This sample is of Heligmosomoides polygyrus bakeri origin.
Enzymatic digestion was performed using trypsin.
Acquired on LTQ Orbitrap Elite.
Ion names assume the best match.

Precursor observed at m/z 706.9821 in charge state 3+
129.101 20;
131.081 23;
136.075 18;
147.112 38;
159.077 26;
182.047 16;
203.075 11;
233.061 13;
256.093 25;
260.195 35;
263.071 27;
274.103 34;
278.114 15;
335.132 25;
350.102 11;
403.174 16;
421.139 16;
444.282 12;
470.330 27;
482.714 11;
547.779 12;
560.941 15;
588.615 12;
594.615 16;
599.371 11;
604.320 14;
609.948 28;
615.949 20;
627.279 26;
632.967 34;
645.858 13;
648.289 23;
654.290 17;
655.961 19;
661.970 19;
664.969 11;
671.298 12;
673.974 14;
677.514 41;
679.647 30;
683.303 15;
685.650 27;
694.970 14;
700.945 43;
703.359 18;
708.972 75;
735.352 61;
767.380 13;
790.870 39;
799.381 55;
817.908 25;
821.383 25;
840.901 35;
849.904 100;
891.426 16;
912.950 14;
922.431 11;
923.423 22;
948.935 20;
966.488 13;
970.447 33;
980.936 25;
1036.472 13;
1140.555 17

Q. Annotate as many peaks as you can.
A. y1 +K 147.112 | y2 +L 260.195 | y4 +PI 470.330 | y5 +E 599.371 | y8 +DHD 966.488 | y9++ +Q 547.779 | y10++ +I 604.320 | y12++ +DM(ox) 735.352 | y13++ +Q 799.381 | y14++ +T 849.904 | y15++ +M(ox) 923.423 | y15+++ 615.949 | y16++ +D 980.936 | y16+++ 654.290 | y17+++ +S 683.303 | b2 +AS 159.077 | b3 +D 274.103 | b4 +M(ox) 421.139 | y1-H2O 129.101 | y13-CH4SO++ 767.380 | y13-NH3++ 790.870 | y14-CH4SO++ 817.908 | y14-H2O++ 840.901 | y15-CH4SO++ 891.426 | y16-CH4SO++ 948.935 | b3-H2O 256.093 | a2 131.081 | precursor-CH4SO+++ 685.650 | SDM(ox) internal 350.102

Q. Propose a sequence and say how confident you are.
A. ASDM(ox)TQDM(ox)IQDHDEPILK, 0.99